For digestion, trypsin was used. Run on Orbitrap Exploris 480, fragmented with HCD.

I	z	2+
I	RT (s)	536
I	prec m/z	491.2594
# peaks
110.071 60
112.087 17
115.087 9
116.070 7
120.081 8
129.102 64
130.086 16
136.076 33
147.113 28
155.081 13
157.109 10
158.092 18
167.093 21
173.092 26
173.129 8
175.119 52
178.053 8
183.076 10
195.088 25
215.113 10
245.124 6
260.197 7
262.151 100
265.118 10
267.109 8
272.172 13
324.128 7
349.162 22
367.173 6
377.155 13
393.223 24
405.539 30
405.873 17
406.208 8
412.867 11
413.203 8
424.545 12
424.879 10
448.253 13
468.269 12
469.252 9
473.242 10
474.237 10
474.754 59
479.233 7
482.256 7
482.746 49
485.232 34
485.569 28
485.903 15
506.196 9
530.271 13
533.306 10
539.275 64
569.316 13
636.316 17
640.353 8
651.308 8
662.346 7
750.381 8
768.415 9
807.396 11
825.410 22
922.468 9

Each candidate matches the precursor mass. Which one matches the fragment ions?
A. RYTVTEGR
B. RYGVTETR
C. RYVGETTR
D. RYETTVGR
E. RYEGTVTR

It is D, RYETTVGR. Tally of matched b and y ions: 6 for A, 5 for B, 5 for C, 8 for D and 6 for E.

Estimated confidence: almost certain, 99%
Fragment ions: R-NH3 immonium = 112.087, Y immonium = 136.076, y1-H2O = 157.109, y1-NH3 = 158.092, y1 = 175.119, y2-NH3 = 215.113, y7^2+ = 413.203, precursor-H2O^2+ = 482.256, precursor-NH3^2+ = 482.746, y5 = 533.306, b5 = 651.308, y6 = 662.346, b6 = 750.381, b7 = 807.396, y7 = 825.410